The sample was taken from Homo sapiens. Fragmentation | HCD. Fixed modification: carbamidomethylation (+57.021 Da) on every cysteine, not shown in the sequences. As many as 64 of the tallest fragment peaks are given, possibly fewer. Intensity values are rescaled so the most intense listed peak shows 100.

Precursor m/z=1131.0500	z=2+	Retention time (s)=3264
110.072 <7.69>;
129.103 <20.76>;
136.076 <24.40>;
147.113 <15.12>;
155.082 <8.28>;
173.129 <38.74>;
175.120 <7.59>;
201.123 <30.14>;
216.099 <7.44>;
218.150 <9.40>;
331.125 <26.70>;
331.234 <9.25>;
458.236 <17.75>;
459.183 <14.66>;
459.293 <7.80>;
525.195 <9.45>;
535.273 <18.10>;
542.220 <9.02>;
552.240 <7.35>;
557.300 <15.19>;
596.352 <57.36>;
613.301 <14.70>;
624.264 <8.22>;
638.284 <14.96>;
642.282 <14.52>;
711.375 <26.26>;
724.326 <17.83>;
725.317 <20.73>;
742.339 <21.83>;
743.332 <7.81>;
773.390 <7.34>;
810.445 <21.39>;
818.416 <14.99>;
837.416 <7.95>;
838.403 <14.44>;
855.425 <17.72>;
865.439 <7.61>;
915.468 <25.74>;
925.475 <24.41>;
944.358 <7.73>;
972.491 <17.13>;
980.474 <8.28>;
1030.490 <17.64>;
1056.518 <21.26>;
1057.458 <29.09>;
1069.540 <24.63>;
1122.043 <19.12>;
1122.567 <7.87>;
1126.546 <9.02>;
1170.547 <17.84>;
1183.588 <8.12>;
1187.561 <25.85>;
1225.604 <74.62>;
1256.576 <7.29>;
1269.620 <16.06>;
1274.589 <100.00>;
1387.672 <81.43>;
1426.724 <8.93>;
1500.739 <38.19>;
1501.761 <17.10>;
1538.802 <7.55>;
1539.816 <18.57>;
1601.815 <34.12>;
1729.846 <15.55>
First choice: TVTNDGATILSMMDVDHQIAK picked at isotope +1 0.90
Modifications: none
Calculated mass: 2259.0875 Da
Matched intensity: 58%
Backbone bonds with an ion: 16 of 20
From protein: T-complex protein 1 subunit epsilon (CCT5, P48643)
Protein positions: 69-89
Taxon: Homo sapiens
Explained peaks: 147.113 -> y1 +K, 218.150 -> y2 +A, 331.234 -> y3 +I, 459.293 -> y4 +Q, 596.352 -> y5 +H, 711.375 -> y6 +D, 810.445 -> y7 +V, 925.475 -> y8 +D, 1056.518 -> y9 +M, 1187.561 -> y10 +M, 1274.589 -> y11 +S, 1387.672 -> y12 +L, 1500.739 -> y13 +I, 1601.815 -> y14 +T, 1729.846 -> y16 +GA, 865.439 -> y16++, 1030.490 -> y19++ +TND, 201.123 -> b2 +TV, 129.103 -> y1-H2O, 1170.547 -> y10-NH3, 1256.576 -> y11-H2O, 642.282 -> b7-NH3, 742.339 -> b8-H2O, 743.332 -> b8-NH3, 855.425 -> b9-H2O, 173.129 -> a2, 1122.043 -> parent-NH3++, 216.099 -> int. TN, 331.125 -> int. TND, 110.072 -> imm. H